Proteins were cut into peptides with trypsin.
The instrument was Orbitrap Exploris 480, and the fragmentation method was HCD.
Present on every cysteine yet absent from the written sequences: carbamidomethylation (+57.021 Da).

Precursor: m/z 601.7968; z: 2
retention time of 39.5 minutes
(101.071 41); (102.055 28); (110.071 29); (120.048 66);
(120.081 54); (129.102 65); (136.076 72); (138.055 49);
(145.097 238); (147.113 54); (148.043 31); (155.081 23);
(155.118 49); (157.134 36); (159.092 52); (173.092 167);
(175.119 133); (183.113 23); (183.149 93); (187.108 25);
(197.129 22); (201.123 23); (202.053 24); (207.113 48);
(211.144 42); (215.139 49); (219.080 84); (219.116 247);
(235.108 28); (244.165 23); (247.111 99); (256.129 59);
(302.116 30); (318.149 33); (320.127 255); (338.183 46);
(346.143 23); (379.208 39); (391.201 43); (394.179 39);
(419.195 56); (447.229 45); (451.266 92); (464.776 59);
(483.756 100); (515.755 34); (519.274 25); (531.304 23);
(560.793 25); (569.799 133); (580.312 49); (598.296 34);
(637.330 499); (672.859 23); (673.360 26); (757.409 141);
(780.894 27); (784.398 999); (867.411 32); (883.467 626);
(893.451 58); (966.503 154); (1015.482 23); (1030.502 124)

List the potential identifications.
* TAM[Oxidation]VFGELYR | 99%

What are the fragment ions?
784.398	y6+
883.467	y7+
637.330	y5+
320.127	b3+
219.116	int(M[Oxidation]V-CO)
145.097	a2+
173.092	b2+
966.503	y8-CH4SO+
569.799	parent-CH4SO++
175.119	y1+
1030.502	y8+
483.756	y8-CH4SO++
247.111	int(M[Oxidation]V)
451.266	y3+
219.080	int(AM[Oxidation])
136.076	imm. Y
256.129	b3-CH4SO+
419.195	b4+
120.081	imm. F
580.312	y4+
338.183	y2+
391.201	a4+
394.179	int(M[Oxidation]VF)
515.755	y8++
318.149	int(AM[Oxidation]V)
302.116	b3-H2O+
102.055	imm. E
155.081	b2-H2O+

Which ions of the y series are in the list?
y1, y2, y3, y4, y5, y6, y7 and y8.

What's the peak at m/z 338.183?
Assignment for m/z 338.183: y2+, i.e. the last 2 residues (YR), charge 1+.

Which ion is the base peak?
m/z 784.398 represents y6+, namely the last 6 residues (FGELYR), charge 1+.

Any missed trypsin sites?
No, none.